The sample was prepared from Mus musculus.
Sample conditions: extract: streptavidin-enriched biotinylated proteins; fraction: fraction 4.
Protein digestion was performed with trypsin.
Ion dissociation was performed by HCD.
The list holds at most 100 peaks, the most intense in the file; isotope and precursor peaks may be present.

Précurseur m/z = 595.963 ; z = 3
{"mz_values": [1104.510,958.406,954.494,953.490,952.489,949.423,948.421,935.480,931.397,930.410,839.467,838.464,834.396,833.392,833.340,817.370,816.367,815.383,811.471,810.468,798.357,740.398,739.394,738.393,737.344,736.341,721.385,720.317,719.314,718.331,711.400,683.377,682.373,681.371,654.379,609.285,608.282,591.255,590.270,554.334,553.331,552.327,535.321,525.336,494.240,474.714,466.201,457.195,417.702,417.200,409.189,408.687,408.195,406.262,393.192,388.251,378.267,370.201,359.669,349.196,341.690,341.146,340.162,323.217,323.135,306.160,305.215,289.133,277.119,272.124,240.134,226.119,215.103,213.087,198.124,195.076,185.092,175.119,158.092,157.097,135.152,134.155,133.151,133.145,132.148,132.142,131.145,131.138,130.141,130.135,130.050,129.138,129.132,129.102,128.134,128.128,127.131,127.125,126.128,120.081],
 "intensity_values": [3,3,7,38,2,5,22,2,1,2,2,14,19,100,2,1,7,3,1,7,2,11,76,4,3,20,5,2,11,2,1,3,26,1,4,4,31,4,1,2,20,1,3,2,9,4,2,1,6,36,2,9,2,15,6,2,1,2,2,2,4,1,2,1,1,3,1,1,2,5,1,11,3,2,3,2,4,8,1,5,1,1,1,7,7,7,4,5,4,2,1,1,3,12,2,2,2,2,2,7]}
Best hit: [TMTpro]-TFEGVDPQNTSMR (confidence 0.99)
Modifications: a TMTpro tag on the N-terminus | Monoisotopic mass: 1784.8688 Da | Matched intensity: 95% | Source protein: Rab GDP dissociation inhibitor alpha (Gdi1, P50396)
Fragment ions: [(833.392, "y7"), (739.394, "b4"), (953.490, "b6"), (417.200, "y7(2+)"), (608.282, "y5"), (682.373, "b3"), (948.421, "y8"), (553.331, "b2"), (736.341, "y6"), (834.396, "y7 iso1"), (406.262, "b1"), (838.464, "b5"), (129.102, "int. GV-CO"), (226.119, "int. PQ"), (719.314, "y6-NH3"), (740.398, "b4 iso1"), (408.687, "y7-NH3(2+)"), (494.240, "y4"), (175.119, "y1"), (810.468, "a5"), (133.145, "reporter"), (120.081, "immonium F"), (132.142, "reporter"), (954.494, "b6 iso1"), (132.148, "reporter"), (816.367, "y7-NH3"), (393.192, "y3"), (417.702, "y7(2+) iso1"), (272.124, "int. GVD"), (721.385, "b4-H2O"), (949.423, "y8 iso1"), (157.097, "int. GV"), (131.138, "reporter"), (131.145, "reporter"), (609.285, "y5 iso1"), (130.141, "reporter"), (591.255, "y5-NH3"), (654.379, "a3"), (185.092, "int. DP-CO"), (474.714, "y8(2+)"), (215.103, "int. VD"), (815.383, "y7-H2O"), (737.344, "y6 iso1"), (198.124, "int. PQ-CO"), (683.377, "b3 iso1"), (306.160, "y2"), (129.132, "reporter"), (535.321, "b2-H2O"), (1104.510, "y10"), (340.162, "int. PQN"), (935.480, "b6-H2O"), (525.336, "a2"), (839.467, "b5 iso1"), (130.135, "reporter"), (127.131, "reporter"), (359.669, "y6-H2O(2+)"), (213.087, "int. DP"), (277.119, "int. FE"), (408.195, "y7-H2O(2+)"), (554.334, "b2 iso1"), (128.134, "reporter"), (718.331, "y6-H2O"), (409.189, "y7-NH3(2+) iso1"), (720.317, "y6-NH3 iso1"), (127.125, "reporter"), (126.128, "reporter"), (466.201, "y8-NH3(2+)"), (128.128, "reporter"), (930.410, "y8-H2O"), (129.138, "reporter"), (590.270, "y5-H2O"), (135.152, "reporter"), (341.146, "int. DPQ"), (305.215, "cleaved tag"), (931.397, "y8-NH3"), (134.155, "reporter"), (158.092, "y1-NH3"), (711.400, "a4"), (811.471, "a5 iso1"), (289.133, "y2-NH3"), (817.370, "y7-NH3 iso1"), (133.151, "reporter"), (378.267, "a1")]